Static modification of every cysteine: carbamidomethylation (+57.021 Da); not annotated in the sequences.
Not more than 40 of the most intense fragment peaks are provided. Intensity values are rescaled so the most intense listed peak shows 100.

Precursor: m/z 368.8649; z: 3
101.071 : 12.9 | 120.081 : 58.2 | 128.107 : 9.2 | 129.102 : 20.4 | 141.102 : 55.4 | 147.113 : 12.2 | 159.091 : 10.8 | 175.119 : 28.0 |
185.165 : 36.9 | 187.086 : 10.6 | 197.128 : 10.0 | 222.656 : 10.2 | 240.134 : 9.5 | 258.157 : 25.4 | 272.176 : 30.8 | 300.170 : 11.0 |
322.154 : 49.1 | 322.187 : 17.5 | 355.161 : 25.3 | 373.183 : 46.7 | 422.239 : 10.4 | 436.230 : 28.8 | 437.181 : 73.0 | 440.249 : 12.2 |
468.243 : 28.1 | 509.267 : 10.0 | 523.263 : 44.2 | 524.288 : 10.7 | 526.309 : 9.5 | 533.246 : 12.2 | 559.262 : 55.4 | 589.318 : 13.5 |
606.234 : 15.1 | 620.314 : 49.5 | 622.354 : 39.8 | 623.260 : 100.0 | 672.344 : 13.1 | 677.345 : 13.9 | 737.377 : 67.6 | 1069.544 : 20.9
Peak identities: y1 175.119, y2 322.187, y3 436.230, y4 523.263, y5 620.314, b2-NH3 240.134, b2-H2O++ 120.081, b3-NH3 355.161, b4-NH3 468.243, a1 101.071
Best hit: QKDLPSNFR
How sure: 0.99
Modified residues: none
Monoisotopic mass: 1103.5724 Da
Precursor error: +0.5 ppm
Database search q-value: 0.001
Order taken from the database: Q1-L4

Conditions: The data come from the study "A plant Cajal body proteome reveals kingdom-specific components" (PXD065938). Sampled organism(s): Nicotiana benthamiana. Sample details: material: leaf nuclear fractions and isolated Cajal bodies; extract: fluorescence-activated sorted nuclei and particles, crosslink reversed; method: label-free, Orbitrap Exploris 480, top20 HCD; pooled peak list. Digestion was done with trypsin. Peaks come from MaxQuant's processed lists, in which most multiply charged fragments are given as 1+.